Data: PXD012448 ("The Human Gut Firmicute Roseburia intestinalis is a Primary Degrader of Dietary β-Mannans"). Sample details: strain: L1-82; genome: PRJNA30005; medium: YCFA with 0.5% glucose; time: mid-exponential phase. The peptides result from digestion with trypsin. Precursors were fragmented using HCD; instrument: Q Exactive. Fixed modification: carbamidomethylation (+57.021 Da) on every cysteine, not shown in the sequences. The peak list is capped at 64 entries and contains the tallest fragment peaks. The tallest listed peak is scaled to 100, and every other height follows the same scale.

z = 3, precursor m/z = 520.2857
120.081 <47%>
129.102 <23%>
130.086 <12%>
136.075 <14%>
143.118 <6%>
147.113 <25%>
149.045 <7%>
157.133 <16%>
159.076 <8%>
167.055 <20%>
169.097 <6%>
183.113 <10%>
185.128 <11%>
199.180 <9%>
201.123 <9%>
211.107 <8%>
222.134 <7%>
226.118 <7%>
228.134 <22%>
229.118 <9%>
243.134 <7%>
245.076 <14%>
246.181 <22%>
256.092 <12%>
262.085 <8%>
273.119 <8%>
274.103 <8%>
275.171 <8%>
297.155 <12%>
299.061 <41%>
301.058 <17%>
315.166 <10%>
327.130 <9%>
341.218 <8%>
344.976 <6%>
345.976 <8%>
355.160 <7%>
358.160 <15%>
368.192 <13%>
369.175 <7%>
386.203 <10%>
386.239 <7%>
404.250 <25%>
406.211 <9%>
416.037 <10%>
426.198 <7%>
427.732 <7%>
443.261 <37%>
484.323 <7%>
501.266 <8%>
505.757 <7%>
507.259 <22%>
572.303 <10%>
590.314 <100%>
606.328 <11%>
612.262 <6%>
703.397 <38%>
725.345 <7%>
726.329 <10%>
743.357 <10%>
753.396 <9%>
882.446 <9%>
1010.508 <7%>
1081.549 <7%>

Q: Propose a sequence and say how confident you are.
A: LNSAIDELLADGTVK
Confidence in the match: 99%

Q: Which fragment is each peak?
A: 129.102 = y1-H2O | 130.086 = y1-NH3 | 147.113 = y1 | 211.107 = b2-NH3 | 228.134 = b2 | 246.181 = y2 | 256.092 = int. DGT-H2O | 273.119 = int. NSA | 274.103 = int. DGT | 297.155 = b3-H2O | 315.166 = b3 | 358.160 = int. IDE | 368.192 = b4-H2O | 369.175 = b4-NH3 | 386.203 = b4 | 386.239 = y4-H2O | 404.250 = y4 | 501.266 = y5-H2O | 572.303 = y6-H2O | 590.314 = y6 | 703.397 = y7 | 725.345 = b7-H2O | 726.329 = b7-NH3 | 743.357 = b7

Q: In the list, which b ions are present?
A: b2, b3, b4 and b7.

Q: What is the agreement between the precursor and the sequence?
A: Error +6.6 ppm vs. calculated m/z 520.2823.

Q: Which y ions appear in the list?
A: y1, y2, y4, y6 and y7.

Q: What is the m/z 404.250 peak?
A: You are looking at y4 at m/z 404.250, which corresponds to the last 4 residues (GTVK), charge 1+.